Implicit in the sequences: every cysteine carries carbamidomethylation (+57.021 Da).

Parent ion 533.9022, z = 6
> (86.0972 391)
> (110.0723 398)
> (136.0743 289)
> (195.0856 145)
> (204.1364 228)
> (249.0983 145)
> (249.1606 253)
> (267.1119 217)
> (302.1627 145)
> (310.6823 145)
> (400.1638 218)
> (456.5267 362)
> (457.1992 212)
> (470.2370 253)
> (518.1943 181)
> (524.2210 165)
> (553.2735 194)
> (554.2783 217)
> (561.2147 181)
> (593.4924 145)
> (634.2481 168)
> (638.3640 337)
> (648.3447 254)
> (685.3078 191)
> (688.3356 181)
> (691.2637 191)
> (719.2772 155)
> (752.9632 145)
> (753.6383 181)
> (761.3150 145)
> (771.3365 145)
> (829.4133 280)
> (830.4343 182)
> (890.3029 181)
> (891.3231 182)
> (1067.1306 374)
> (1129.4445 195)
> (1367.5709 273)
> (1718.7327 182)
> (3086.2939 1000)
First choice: LTNHSLYLYGHCAEGDCREDEHAHEGK
Confidence in the match: 60%
Other possibilities: none of these [40%]
Precursor neutral mass: 3197.370 Da
Identified fragments: 204.1364 -> y2, 470.2370 -> y4, 1367.5709 -> y11, 456.5267 -> y11^3+, 752.9632 -> y19^3+, 553.2735 -> b5, 829.4133 -> b7, 761.3150 -> y13-18^2+, 648.3447 -> b6-18, 86.0972 -> imm L/I, 110.0723 -> imm H, 136.0743 -> imm Y

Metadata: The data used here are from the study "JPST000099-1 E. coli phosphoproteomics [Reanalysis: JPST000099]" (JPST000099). The sample was sourced from Escherichia coli. Conditions of this sample: extract: phosphopeptide enrichment. Digest: trypsin. Tandem mass spectra were obtained on TripleTOF 5600.